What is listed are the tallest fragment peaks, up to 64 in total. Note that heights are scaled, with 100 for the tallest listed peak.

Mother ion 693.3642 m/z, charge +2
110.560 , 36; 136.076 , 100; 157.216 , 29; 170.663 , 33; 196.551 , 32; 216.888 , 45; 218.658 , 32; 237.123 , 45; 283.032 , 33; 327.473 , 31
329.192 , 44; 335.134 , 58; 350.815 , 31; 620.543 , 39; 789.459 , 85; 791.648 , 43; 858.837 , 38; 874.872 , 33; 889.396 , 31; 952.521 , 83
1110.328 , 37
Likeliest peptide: YGNVYSIFIGPR
Posterior probability: 0.90
Other candidates: -
Modifications: none
Formula: C66H96N16O17
Calculated monoisotopic mass: 1384.7139 Da
Mass error: -0.1 ppm
Explained intensity: 39%
Backbone bonds with an ion: 4 of 11
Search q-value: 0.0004
Taxon: Sparus aurata
Matched peaks: [(136.076, "immonium Y"), (789.459, "y7"), (952.521, "y8"), (335.134, "b3"), (329.192, "y3")]

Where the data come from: The sample was obtained from Sparus aurata. Sample details: material: liver; trial: net handling; time: 45 days. Digestion protease: trypsin. Acquisition instrument: Q Exactive.